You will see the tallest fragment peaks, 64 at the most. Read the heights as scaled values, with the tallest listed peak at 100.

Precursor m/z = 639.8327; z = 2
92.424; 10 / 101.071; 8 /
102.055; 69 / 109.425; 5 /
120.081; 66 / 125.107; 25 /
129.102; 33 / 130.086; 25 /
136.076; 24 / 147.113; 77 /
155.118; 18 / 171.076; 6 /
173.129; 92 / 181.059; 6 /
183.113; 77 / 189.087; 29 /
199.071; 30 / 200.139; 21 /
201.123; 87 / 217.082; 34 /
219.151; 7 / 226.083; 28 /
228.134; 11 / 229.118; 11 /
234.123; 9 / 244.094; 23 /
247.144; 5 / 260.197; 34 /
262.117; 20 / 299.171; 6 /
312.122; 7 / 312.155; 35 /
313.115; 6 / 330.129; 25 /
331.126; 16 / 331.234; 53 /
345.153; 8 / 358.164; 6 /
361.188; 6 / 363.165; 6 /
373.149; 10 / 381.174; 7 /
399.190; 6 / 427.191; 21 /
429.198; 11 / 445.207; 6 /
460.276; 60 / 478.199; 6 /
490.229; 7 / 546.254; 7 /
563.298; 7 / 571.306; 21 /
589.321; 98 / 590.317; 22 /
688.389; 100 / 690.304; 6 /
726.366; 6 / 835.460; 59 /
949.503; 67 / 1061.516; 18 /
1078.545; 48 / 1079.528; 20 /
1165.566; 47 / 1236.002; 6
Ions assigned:
147.113 → y1
260.197 → y2
331.234 → y3
460.276 → y4
589.321 → y5
688.389 → y6
835.460 → y7
949.503 → y8
1078.545 → y9
1165.566 → y10
201.123 → b2
129.102 → y1-H2O
130.086 → y1-NH3
571.306 → y5-H2O
1061.516 → y9-NH3
183.113 → b2-H2O
312.155 → b3-H2O
173.129 → a2
189.087 → int SE-CO
199.071 → int SE-H2O
217.082 → int SE
219.151 → int FV-CO
226.083 → int EN-H2O
229.118 → int VE
234.123 → int NF-CO
244.094 → int EN
247.144 → int FV
262.117 → int NF
313.115 → int SEN-H2O
330.129 → int EEA
331.126 → int SEN
358.164 → int VEE
361.188 → int NFV
429.198 → int VEEA
490.229 → int ENFV
102.055 → imm E
120.081 → imm F
Candidate peptides: {"LSENFVEEALK": "high, 99%"}
Chemical formula: C57H91N13O20
Theoretical neutral mass: 1277.6503 Da
Mass error: +0.4 ppm
Explained intensity: 83%
Backbone bonds with an ion: 10 of 10
Protein match: Malate:quinone oxidoreductase (mqo, O24913)
Protein's organism: Helicobacter pylori

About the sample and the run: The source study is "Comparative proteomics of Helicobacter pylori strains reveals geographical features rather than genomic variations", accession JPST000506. Conditions of this sample: organism: Helicobacter pylori. Enzymatic digestion was performed using trypsin.